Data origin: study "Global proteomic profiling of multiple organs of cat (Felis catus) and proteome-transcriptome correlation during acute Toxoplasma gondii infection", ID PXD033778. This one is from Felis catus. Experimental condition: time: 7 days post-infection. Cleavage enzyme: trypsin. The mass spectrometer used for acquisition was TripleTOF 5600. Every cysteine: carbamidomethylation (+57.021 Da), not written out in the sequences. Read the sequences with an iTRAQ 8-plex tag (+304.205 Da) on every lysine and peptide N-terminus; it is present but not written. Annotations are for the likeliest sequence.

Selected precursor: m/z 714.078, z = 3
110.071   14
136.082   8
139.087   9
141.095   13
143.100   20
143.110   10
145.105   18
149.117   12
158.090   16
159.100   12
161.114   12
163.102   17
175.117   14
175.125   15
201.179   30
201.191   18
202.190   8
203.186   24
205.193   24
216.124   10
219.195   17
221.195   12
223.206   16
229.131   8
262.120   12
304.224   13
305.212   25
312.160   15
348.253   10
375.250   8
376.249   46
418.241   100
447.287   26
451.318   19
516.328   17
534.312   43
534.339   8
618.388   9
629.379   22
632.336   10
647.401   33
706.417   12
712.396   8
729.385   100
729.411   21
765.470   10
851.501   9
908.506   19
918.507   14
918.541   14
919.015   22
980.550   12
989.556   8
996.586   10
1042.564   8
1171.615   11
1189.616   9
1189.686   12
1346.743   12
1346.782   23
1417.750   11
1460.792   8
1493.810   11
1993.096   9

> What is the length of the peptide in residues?
Residues: 16.

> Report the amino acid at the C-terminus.
Arginine, i.e. R.

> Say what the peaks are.
- 175.117: y1 +R
- 159.100: y3^2 +AA
- 418.241: y4 +T
- 632.336: y6 +VD
- 729.385: y7 +P
- 1346.782: y11
- 1493.810: y12 +F
- 376.249: b1 +A
- 447.287: b2 +A
- 534.312: b3 +S
- 647.401: b4 +I
- 851.501: b6 +FG
- 908.506: b7 +G
- 706.417: b9^2 +AK
- 158.090: y1-17
- 229.131: y2-17
- 348.253: a1
- 262.120: int. FGG
- 618.388: int. GGAK
- 305.212: intact tag

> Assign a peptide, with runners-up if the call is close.
AASIFGGAKPVDTAAR
Est. probability: 0.99

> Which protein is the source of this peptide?
RRM domain-containing protein (EIF4B, A0ABI8AMC7), residues 357 to 372.

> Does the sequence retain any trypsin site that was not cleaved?
The peptide contains none.